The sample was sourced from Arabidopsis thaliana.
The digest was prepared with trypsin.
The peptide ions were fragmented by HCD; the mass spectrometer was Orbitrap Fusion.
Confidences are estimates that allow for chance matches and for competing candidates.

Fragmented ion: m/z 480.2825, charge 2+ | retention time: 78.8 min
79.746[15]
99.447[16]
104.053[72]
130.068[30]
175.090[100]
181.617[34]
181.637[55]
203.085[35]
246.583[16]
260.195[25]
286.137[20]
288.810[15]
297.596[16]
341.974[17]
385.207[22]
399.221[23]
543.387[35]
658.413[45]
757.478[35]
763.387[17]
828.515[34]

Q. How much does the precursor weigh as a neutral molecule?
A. 958.550 Da. Working: subtract the proton mass 1.00728 from the m/z, then multiply by 2.

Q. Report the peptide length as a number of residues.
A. Its length is 9 residues.

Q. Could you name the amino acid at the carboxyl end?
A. Lysine, written K.

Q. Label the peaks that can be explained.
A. 104.053 immonium M | 175.090 a2 | 203.085 b2 | 260.195 y2 | 286.137 internal AVD | 385.207 internal VDGL | 399.221 internal DGLI | 543.387 y5 | 658.413 y6 | 757.478 y7 | 828.515 y8

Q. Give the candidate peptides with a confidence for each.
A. MAVDGLILK
Certainty: 0.99

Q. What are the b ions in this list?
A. b2.